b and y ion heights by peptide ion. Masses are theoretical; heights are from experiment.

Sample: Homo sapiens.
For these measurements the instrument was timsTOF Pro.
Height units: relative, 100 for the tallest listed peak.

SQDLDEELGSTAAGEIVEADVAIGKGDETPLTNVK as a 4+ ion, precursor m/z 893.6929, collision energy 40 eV
'246.181' '34' (y2)
'331.125' '32' (b3)
'336.208' '55' (y6^2+)
'444.209' '41' (b4)
'461.272' '25' (y4)
'559.236' '72' (b5)
'629.836' '51' (y12^2+)
'671.409' '59' (y6)
'686.378' '69' (y13^2+)
'688.278' '39' (b6)
'721.896' '38' (y14^2+)
'771.430' '68' (y15^2+)
'772.456' '31' (y7)
'817.321' '14' (b7)
'828.944' '43' (y16^2+)
'864.462' '52' (y17^2+)
'901.499' '52' (y8)
'928.984' '49' (y18^2+)
'930.405' '46' (b8)
'978.518' '100' (y19^2+)
'987.427' '42' (b9)
'1016.526' '34' (y9)
'1035.060' '22' (y20^2+)
'1073.547' '12' (y10)
'1074.459' '17' (b10)
'1099.581' '24' (y21^2+)
'1128.092' '49' (y22^2+)
'1163.610' '37' (y23^2+)
'1175.506' '13' (b11)
'1258.664' '5' (y12)
'1321.680' '48' (y27^2+)
'1374.602' '27' (b14)

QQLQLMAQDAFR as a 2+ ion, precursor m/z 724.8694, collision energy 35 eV
'257.124' '58' (b2)
'322.187' '34' (y2)
'370.208' '100' (b3)
'393.224' '56' (y3)
'498.267' '6' (b4)
'508.251' '43' (y4)
'611.351' '47' (b5)
'636.310' '43' (y5)
'707.347' '60' (y6)
'838.388' '62' (y7)
'951.472' '37' (y8)
'1079.530' '31' (y9)
'1192.614' '26' (y10)

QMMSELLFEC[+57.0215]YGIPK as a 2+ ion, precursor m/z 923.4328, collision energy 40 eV
'244.166' '64' (y2)
'260.106' '85' (b2)
'357.250' '63' (y3)
'391.147' '90' (b3)
'414.271' '63' (y4)
'478.179' '51' (b4)
'577.334' '8' (y5)
'720.305' '65' (b6)
'737.365' '56' (y6)
'833.390' '33' (b7)
'866.408' '53' (y7)
'1013.476' '88' (y8)
'1126.560' '100' (y9)
'1239.644' '27' (y10)
'1368.687' '50' (y11)

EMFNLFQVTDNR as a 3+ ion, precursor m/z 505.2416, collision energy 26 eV
'505.237' '97' (y4)
'522.202' '100' (b4)
'604.305' '52' (y5)
'635.286' '27' (b5)
'732.363' '50' (y6)
'782.354' '83' (b6)

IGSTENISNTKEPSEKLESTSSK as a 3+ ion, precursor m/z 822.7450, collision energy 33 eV
'359.193' '57' (b4)
'422.225' '64' (y4)
'488.235' '73' (b5)
'638.299' '75' (y6)
'661.328' '82' (y12^2+)
'715.362' '54' (b7)
'751.383' '98' (y7)
'1105.045' '94' (y20^2+)
'1177.072' '100' (y22^2+)
'1192.606' '84' (y11)

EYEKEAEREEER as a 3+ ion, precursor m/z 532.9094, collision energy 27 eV
'293.113' '63' (b2)
'359.678' '83' (y5^2+)
'424.199' '81' (y6^2+)
'433.204' '52' (y3)
'459.717' '53' (y7^2+)
'524.239' '82' (y8^2+)
'562.247' '47' (y4)
'588.286' '64' (y9^2+)
'652.807' '100' (y10^2+)
'679.293' '49' (b5)
'711.805' '66' (b11^2+)
'734.339' '59' (y11^2+)
'847.390' '37' (y6)
'879.373' '20' (b7)
'918.428' '17' (y7)

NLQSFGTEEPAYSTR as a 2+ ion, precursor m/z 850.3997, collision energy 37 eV
'356.193' '95' (b3)
'363.199' '100' (y3)
'443.225' '96' (b4)
'526.262' '84' (y4)
'590.293' '53' (b5)
'694.352' '70' (y6)
'748.362' '85' (b7)
'823.394' '75' (y7)
'877.405' '31' (b8)
'952.437' '62' (y8)
'1006.448' '71' (b9)
'1053.485' '44' (y9)
'1110.506' '33' (y10)
'1174.537' '47' (b11)
'1257.575' '23' (y11)
'1337.601' '28' (b12)
'1344.607' '9' (y12)